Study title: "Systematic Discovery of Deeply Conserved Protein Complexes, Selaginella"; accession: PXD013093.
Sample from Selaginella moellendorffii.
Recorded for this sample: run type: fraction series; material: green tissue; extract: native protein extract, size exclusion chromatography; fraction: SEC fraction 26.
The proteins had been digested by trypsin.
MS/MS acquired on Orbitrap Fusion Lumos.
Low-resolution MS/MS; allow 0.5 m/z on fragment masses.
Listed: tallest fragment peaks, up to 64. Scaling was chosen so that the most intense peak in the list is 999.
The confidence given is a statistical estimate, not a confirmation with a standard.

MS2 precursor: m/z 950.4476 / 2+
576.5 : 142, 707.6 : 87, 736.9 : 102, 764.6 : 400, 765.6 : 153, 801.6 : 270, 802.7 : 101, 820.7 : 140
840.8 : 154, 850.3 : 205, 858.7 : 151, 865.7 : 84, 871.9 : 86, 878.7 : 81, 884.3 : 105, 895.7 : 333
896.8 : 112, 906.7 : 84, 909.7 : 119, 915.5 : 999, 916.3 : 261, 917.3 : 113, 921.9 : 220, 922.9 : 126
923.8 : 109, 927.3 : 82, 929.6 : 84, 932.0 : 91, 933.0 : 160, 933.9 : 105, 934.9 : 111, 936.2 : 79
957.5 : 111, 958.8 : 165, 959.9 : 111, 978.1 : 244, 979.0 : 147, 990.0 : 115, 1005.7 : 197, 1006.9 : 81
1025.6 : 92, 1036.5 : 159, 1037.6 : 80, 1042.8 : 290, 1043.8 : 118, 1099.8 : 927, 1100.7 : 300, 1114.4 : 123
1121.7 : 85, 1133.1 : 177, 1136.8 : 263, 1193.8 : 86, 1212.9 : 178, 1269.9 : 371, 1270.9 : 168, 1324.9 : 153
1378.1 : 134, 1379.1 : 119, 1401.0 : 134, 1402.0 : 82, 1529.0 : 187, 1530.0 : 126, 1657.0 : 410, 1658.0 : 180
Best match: AVAEEMGLGFMGMGFQPK
Confidence: high, 99%
Molecular formula: C84H130N20O24S3 | Calculated mass: 1898.8729 Da | Precursor error: +4.1 ppm | Explained intensity: 51% | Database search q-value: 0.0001 | Precursor neutral mass: 1898.881 Da | Stretches of unproven order: A1-V2, A3-E4, G14-F15, P17-K18
Assigned peaks: 576.5 [y5], 707.6 [y6], 764.6 [y7], 801.6 [b8], 802.7 [b8 isotope], 858.7 [b9], 865.7 [y16^2], 895.7 [y8], 896.8 [y8 isotope], 1005.7 [b10], 1006.9 [b10 isotope], 1042.8 [y9], 1043.8 [y9 isotope], 1099.8 [y10], 1100.7 [y10 isotope], 1136.8 [b11], 1193.8 [b12], 1212.9 [y11], 1269.9 [y12], 1270.9 [y12 isotope], 1324.9 [b13], 1401.0 [y13], 1402.0 [y13 isotope], 1529.0 [b15], 1530.0 [y14], 1657.0 [b16], 1658.0 [b16 isotope]